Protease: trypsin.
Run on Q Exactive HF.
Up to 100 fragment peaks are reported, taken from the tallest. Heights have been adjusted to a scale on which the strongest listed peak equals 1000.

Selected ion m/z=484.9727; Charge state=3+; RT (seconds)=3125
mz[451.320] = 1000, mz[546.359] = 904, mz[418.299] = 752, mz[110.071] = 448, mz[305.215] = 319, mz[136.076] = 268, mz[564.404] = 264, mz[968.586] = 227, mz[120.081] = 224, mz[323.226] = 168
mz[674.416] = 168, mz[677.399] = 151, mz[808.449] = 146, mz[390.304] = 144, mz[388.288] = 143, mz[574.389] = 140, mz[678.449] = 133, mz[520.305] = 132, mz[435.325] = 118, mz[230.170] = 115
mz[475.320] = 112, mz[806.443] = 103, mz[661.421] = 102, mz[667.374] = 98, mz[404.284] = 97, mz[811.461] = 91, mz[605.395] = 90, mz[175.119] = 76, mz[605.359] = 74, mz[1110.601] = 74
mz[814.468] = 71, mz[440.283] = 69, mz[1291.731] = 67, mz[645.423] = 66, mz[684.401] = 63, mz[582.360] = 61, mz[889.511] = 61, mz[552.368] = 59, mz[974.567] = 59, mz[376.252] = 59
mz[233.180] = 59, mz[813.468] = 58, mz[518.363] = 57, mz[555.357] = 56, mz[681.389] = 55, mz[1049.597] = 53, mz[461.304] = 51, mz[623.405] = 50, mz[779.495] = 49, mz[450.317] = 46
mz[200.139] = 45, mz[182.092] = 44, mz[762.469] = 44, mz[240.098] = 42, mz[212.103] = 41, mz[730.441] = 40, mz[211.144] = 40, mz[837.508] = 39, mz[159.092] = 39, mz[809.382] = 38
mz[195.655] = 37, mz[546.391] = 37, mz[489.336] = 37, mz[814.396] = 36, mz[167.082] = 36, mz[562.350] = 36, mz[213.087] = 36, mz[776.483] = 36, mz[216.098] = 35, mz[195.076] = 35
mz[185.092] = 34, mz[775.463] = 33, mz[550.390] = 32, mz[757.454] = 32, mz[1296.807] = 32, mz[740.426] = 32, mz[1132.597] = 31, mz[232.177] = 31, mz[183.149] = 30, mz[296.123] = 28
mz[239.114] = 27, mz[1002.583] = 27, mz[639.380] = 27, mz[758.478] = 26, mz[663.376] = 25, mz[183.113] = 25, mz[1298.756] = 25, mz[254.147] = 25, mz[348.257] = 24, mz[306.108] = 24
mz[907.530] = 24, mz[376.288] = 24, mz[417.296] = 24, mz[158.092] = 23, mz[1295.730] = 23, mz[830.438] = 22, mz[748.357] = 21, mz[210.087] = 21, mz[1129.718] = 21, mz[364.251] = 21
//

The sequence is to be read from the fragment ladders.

Precursor m/z 484.9727, charge 3+, neutral mass 1451.896 Da.

y-ion ladder, read starting at the C-terminus, from H2O plus a proton (19.018):
y1 451.320: +432.302 = K(+304.21)
y2 564.404: +113.084 = L/I
y3 678.449: +114.045 = N
y4 779.495: +101.046 = T
The last y ion falls 673.41 short of MH+, which corresponds to a stretch of undetermined residues

b ions in order from the N-terminus, measured from a proton (1.007):
b1 418.299: +417.292 = L/I with the terminal +304.21
b2 546.359: +128.060 = Q
b3 674.416: +128.057 = Q
b4 775.463: +101.047 = T
b5 889.511: +114.048 = N
b6 1002.583: +113.072 = L/I
MH+ minus water minus the last b ion: 432.31 = K(+304.21)

The matching peptide is (tmtpro)-LQQTNLK(tmtpro); 1451.896 Da is its calculated mass. The masses do not tell L from I, so that choice is not read from the ladders.

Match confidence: 99%
Assignments: y1 451.320, b2 546.359, b1 418.299, whole tag 305.215, y2 564.404, b3 674.416, a1 390.304, y3 678.449, y3-NH3 661.421, b5 889.511, a2 518.363, y4 779.495, y4-NH3 762.469, y2-H2O 546.391, b4 775.463, b4-H2O 757.454, b6 1002.583